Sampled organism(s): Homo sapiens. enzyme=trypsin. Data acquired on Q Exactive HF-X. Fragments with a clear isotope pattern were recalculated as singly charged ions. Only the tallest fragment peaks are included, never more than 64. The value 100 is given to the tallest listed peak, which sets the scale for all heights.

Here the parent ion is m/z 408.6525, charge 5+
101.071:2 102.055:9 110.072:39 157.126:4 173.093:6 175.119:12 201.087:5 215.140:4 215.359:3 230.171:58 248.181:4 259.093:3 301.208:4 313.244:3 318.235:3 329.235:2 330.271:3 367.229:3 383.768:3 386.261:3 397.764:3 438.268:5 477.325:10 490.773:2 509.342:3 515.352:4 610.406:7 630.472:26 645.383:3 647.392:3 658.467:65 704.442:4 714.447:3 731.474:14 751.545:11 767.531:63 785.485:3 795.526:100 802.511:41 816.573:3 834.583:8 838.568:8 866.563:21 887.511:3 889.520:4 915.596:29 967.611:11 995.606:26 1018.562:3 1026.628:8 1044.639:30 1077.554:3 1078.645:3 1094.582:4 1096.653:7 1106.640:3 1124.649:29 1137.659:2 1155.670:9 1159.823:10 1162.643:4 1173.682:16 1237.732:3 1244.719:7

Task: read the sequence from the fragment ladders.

The precursor has m/z 408.6525 and charge 5+, which gives a neutral mass of 2038.226 Da.

y series read C-terminus first; origin at water plus a proton (19.018):
y1 175.119: +156.101 = R
y(n) 731.474: +556.355 = unidentified residues
y(n) 802.511: +71.037 = A
y(n) 915.596: +113.085 = L/I
y(n) 1044.639: +129.043 = E
y(n) 1173.682: +129.043 = E
y(n) 1244.719: +71.037 = A
From the final y ion to the full peptide (MH+): 794.51 = unidentified residues

Start at 1.007 (a proton) and follow the b series from the N-terminus:
b1 301.208: +300.201 = A with the terminal +229.16
b2 658.467: +357.259 = K(+229.16)
b3 795.526: +137.059 = H
b4 866.563: +71.037 = A
b5 995.606: +129.043 = E
b6 1124.649: +129.043 = E
b7 1237.732: +113.083 = L/I

What the steps support is [+229.1629]-AK[+229.1629]HAEELA<gap 556.355>R; they leave the rest open. Leu and Ile weigh the same, so both are written L.

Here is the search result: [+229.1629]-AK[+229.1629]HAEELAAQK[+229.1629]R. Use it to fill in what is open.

AQK[+229.1629] weighs 556.354, for the gap of 556.355.
Its calculated mass is 2038.226 Da, and the precursor gives 2038.226.

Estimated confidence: 0.99
Identified fragments:
101.071 → Q immonium
102.055 → E immonium
110.072 → H immonium
173.093 → internal-AE-CO
175.119 → y1
201.087 → internal-AE
230.171 → intact tag
259.093 → internal-EE
301.208 → b1
515.352 → y2-NH3
630.472 → a2
658.467 → b2
714.447 → y4-NH3
731.474 → y4
767.531 → a3
785.485 → y5-NH3
795.526 → b3
802.511 → y5
838.568 → a4
866.563 → b4
915.596 → y6
967.611 → a5
995.606 → b5
1026.628 → y7-H2O
1044.639 → y7
1096.653 → a6
1106.640 → b6-H2O
1124.649 → b6
1155.670 → y8-H2O
1173.682 → y8
1237.732 → b7
1244.719 → y9